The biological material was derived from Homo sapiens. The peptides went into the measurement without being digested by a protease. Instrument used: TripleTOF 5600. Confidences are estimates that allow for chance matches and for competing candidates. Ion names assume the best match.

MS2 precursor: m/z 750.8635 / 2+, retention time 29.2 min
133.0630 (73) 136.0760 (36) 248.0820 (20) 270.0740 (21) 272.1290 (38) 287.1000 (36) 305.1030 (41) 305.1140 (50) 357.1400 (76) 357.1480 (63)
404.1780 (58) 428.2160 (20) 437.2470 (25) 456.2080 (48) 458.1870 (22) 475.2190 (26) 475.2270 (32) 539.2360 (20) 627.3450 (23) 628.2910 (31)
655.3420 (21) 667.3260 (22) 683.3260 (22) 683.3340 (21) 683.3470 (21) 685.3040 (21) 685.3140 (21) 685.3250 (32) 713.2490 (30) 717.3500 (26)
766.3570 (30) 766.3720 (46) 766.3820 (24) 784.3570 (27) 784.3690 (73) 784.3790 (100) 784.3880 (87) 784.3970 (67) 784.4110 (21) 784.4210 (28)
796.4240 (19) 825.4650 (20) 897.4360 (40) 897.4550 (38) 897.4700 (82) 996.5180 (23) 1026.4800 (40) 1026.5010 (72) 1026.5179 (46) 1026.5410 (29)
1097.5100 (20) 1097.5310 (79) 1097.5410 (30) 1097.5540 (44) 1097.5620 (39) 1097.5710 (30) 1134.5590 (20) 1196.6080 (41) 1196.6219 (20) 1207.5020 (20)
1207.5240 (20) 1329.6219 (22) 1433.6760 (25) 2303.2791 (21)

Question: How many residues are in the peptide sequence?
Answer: Number of residues: 16.

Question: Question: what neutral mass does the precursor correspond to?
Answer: 1499.712 Da, where the mass equals 2 times (m/z − 1.00728).

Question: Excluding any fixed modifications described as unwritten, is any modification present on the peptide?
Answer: No modification to report.

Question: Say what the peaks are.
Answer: y1 at 133.0630 | y3 at 305.1140 | y4 at 404.1780 | y5 at 475.2190 | y7 at 717.3500 | b5 at 458.1870 | b7 at 628.2910 | b8 at 685.3140 | b9 at 784.3880 | b10 at 897.4700 | b11 at 1026.5179 | b12 at 1097.5410 | b13 at 1196.6219 | y3-H2O at 287.1000 | b6-H2O at 539.2360 | b9-H2O at 766.3720 | int. PGSD at 357.1400 | int. PGSDV at 456.2080

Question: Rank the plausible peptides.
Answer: TPGSDVAGVIEAVGDN - confident, 99%

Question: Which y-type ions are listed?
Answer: y1, y3, y4, y5 and y7.

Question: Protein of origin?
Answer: Quinone oxidoreductase (CRYZ, Q08257), residues 68 to 83.